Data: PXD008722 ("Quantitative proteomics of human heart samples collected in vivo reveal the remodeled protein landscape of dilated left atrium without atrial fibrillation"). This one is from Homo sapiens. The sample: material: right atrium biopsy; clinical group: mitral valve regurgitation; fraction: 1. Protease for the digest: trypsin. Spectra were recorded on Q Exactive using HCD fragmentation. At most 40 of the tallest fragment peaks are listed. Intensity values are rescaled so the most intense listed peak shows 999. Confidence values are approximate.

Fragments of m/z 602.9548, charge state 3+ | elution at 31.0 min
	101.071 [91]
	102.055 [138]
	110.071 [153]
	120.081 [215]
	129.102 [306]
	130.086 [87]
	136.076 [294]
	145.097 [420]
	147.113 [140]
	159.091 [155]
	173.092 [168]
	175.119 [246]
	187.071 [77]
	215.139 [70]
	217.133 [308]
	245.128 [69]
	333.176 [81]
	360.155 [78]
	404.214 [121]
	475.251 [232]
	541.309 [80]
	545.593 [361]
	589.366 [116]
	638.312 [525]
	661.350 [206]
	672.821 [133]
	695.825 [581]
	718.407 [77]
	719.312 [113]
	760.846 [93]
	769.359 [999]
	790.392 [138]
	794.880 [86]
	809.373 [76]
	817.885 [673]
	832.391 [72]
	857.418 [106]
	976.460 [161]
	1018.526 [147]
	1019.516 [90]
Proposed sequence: TAPFDS(+27.99)RFPNQNQTR - speculative
Peak labels: 769.359 is y12^2 | 817.885 is y13^2 | 695.825 is y11^2 | 638.312 is y10^2 | 145.097 is a2 | 545.593 is y13^3 | 217.133 is PF-CO internal | 175.119 is y1 | 120.081 is F immonium | 173.092 is b2 | 857.418 is y7 | 760.846 is y12-NH3^2 | 101.071 is Q immonium | 360.155 is PFD internal | 809.373 is y13-NH3^2 | 245.128 is PF internal